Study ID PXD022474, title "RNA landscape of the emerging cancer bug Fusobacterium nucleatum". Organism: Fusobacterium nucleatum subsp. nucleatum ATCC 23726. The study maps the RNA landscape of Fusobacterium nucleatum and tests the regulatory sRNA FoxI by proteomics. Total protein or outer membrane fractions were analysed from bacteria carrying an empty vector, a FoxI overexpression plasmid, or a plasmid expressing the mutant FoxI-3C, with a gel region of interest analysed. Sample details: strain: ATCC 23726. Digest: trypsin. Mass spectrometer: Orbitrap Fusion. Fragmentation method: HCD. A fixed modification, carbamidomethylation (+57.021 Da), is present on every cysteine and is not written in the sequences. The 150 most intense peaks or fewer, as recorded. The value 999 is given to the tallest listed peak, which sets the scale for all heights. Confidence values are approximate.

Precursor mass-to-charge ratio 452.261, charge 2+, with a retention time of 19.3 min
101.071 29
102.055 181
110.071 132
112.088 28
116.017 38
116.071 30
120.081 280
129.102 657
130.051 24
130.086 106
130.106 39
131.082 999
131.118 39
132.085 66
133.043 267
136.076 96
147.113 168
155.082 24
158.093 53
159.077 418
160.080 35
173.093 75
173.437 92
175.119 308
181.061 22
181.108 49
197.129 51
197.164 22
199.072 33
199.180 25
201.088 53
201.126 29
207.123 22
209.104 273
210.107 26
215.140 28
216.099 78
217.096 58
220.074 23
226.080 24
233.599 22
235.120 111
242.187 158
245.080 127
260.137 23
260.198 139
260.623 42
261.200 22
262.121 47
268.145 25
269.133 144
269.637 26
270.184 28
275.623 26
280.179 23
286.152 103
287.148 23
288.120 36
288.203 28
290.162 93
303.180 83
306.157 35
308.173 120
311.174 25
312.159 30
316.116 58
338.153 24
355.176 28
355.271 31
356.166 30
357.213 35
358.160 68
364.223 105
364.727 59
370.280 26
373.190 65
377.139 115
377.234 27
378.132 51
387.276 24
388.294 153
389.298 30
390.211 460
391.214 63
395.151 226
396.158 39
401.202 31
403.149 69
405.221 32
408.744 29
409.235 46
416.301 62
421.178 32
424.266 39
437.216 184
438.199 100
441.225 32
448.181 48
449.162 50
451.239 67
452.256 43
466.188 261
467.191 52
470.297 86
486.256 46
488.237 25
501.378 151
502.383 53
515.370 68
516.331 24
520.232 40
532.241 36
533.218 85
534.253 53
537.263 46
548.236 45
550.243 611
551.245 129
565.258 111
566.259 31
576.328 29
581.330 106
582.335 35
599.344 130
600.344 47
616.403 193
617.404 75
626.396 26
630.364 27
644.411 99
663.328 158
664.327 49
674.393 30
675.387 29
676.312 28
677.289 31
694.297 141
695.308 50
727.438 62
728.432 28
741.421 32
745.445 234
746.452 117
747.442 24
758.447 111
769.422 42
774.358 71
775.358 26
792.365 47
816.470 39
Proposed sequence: SAEDIKIK
Assignment confidence: 99%
Other possibilities: none in contention
Modifications: none
Intensity explained: 36%
Backbone bonds with an ion: 7 of 7
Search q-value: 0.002
Source protein: Cell shape-determining protein MreB (ppx, D5RDX3)
Residues: 218-225
Stretches of unproven order: none
Annotated peaks:
102.055	immonium E
129.102	y1-H2O
130.086	y1-NH3
130.106	y1-H2O isotope
131.082	a2
132.085	a2 isotope
147.113	y1
159.077	b2
160.080	b2 isotope
242.187	y2-H2O
260.198	y2
261.200	y2 isotope
288.120	b3
316.116	internal AED
355.271	internal IKI
357.213	internal DIK
358.160	internal EDI
364.223	y6-H2O^2
364.727	y6-H2O^2 isotope
370.280	y3-H2O
388.294	y3
389.298	y3 isotope
403.149	b4
408.744	y7^2
470.297	internal DIKI
486.256	internal EDIK
501.378	y4
502.383	y4 isotope
616.403	y5
617.404	y5 isotope
727.438	y6-H2O
728.432	y6-NH3
745.445	y6
746.452	y6 isotope
Probable second peptide in the scan: CPHAVELCSQR, 3+, precursor 452.88. Ions: y1 175.119, y2 303.180, y3 390.211, b3 395.151, b4 466.188, y4 550.243, b5 565.258, y5 663.328, b6 694.297, y6 792.365